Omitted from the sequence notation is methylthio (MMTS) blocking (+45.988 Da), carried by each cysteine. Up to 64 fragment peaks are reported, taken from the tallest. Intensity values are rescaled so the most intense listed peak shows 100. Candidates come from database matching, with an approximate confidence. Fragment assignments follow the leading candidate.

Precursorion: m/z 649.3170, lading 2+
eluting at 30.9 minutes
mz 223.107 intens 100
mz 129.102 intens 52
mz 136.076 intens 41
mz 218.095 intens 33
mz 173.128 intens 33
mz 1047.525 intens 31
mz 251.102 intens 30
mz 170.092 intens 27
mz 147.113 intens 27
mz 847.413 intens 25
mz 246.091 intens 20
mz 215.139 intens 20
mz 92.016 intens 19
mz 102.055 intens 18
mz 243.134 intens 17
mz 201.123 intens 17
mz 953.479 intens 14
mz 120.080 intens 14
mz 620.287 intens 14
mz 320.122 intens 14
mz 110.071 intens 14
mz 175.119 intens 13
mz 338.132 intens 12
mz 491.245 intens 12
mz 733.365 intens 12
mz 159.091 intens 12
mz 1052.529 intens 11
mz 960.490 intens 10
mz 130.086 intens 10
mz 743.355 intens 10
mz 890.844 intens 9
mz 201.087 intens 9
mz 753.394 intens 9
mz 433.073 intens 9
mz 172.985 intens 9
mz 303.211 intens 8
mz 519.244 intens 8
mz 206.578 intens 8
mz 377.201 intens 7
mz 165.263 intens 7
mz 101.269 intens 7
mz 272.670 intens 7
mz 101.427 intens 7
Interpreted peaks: {"immonium E": 102.055, "y1-H2O": 129.102, "y1-NH3": 130.086, "immonium Y": 136.076, "y1": 147.113, "internal-SL-CO": 173.128, "internal-SL": 201.123, "internal-IE-CO": 215.139, "a2": 223.107, "internal-IE": 243.134, "b2": 251.102, "b3-H2O": 320.122, "b3": 338.132, "y3": 377.201, "y4": 491.245, "y5": 620.287, "y6": 733.365, "y7": 847.413, "y8": 960.490, "y9": 1047.525}
Interpretation: SYSLNIENTEK (prob. 0.99)
Elemental formula: C55H88N14O22
Calculated monoisotopic mass: 1296.6198 Da
Share of listed intensity explained: 64%
Neutral mass: 1296.619 Da
Residues the ladder does not order: S1-Y2, T9-E10

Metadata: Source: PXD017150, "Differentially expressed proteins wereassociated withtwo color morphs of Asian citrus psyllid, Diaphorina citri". The sample originates from Diaphorina citri. Proteolysis was carried out with trypsin. What were the spectra measured on? Q Exactive.